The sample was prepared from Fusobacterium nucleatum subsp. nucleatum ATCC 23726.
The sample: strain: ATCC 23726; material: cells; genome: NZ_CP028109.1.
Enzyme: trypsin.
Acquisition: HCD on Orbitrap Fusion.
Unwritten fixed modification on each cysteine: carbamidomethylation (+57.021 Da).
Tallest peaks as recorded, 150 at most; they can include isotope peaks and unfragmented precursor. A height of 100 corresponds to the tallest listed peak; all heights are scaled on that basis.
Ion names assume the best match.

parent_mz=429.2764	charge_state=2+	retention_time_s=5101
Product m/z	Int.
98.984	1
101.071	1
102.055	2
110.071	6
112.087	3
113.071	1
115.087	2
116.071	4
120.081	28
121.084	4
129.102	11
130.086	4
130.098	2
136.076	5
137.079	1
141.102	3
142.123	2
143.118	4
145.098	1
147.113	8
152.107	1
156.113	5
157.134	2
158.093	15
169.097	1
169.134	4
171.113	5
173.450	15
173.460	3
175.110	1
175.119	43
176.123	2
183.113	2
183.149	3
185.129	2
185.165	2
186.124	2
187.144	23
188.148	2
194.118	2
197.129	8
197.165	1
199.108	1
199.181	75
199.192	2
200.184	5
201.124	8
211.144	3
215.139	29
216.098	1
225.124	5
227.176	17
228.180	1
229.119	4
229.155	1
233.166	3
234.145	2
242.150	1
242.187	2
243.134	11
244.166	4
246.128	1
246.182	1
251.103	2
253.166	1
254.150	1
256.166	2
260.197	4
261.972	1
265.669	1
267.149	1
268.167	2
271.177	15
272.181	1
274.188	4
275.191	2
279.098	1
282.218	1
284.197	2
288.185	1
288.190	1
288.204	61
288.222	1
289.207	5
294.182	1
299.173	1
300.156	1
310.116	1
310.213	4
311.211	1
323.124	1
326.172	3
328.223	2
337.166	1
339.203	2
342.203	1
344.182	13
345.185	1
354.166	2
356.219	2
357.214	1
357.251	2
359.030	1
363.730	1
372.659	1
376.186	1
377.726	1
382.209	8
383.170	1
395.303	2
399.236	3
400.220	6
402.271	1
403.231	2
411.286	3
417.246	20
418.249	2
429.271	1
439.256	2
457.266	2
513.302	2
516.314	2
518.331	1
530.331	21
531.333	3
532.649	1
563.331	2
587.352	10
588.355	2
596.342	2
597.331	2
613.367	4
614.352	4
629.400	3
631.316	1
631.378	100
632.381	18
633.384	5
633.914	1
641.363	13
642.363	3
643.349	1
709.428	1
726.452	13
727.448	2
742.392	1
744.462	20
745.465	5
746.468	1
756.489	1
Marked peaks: 102.055 -> Imm-E, 112.087 -> Imm-R-NH3, 158.093 -> y1-NH3, 175.119 -> y1, 176.123 -> y1 isotope, 187.144 -> internal LT-CO, 188.148 -> internal LT-CO isotope, 197.129 -> internal LT-H2O, 199.181 -> a2, 200.184 -> a2 isotope, 215.139 -> internal LT, 225.124 -> internal LE-H2O, 227.176 -> b2, 228.180 -> b2 isotope, 243.134 -> internal LE, 265.669 -> y4++, 271.177 -> y2-NH3, 272.181 -> y2-NH3 isotope, 288.204 -> y2, 289.207 -> y2 isotope, 310.213 -> b3-H2O, 326.172 -> internal TLE-H2O, 328.223 -> b3, 344.182 -> internal TLE, 345.185 -> internal TLE isotope, 356.219 -> internal LEL, 363.730 -> y6-H2O++, 399.236 -> y3-H2O, 400.220 -> y3-NH3, 417.246 -> y3, 418.249 -> y3 isotope, 457.266 -> internal LTLE, 513.302 -> y4-NH3, 530.331 -> y4, 531.333 -> y4 isotope, 613.367 -> y5-H2O, 614.352 -> y5-NH3, 631.378 -> y5, 632.381 -> y5 isotope, 633.384 -> y5 2nd isotope, 726.452 -> y6-H2O, 744.462 -> y6, 745.465 -> y6 isotope, 746.468 -> y6 2nd isotope
Match: LLTLELR (confidence 0.99)
Elemental formula: C39H72N10O11; Calculated monoisotopic mass: 856.5382 Da; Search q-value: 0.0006; From protein: Response regulator receiver domain protein (HMPREF0397_0441, D5RB56); Residues: 25-31; Species: Fusobacterium nucleatum; Neutral mass: 856.538 Da; Residues whose order the peaks leave open: none